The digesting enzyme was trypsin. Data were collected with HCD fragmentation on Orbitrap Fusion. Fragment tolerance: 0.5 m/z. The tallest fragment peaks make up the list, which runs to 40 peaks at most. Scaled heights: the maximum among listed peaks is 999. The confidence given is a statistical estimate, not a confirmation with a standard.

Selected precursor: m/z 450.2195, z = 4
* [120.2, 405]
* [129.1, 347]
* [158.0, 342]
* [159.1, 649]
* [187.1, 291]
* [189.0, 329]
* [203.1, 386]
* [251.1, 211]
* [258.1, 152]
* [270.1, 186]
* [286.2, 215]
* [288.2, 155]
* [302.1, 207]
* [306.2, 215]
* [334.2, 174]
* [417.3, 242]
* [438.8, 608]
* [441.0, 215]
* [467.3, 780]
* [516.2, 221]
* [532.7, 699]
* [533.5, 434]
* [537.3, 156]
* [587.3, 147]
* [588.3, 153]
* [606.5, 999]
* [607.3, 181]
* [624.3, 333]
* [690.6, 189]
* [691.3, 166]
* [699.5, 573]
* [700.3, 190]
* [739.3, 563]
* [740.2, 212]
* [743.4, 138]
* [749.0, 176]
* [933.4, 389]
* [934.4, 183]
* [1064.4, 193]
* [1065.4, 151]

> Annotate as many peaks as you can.
537.3 → y4
624.3 → y5 +S
739.3 → y6 +D
438.8 → y7 2+ +H
933.4 → y8 +G
467.3 → y8 2+
1064.4 → y9 +M
532.7 → y9 2+
606.5 → y10 2+ +F
699.5 → y11 2+ +W
749.0 → y12 2+ +V
302.1 → b3 +LGM
587.3 → b5 +VW
158.0 → y1-NH3
120.2 → Imm-F
159.1 → Imm-W
740.2 → y6 iso1
934.4 → y8 iso1
1065.4 → y9 iso1

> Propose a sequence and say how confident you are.
LGMVWFMGHDSSKFR
How sure: confident
Next best: none

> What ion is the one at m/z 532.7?
m/z 532.7 = y9 2+; the last 9 residues (MGHDSSKFR), charge 2+.

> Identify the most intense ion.
m/z 606.5: y10 2+, the last 10 residues (FMGHDSSKFR), charge 2+.

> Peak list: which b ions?
b3 and b5.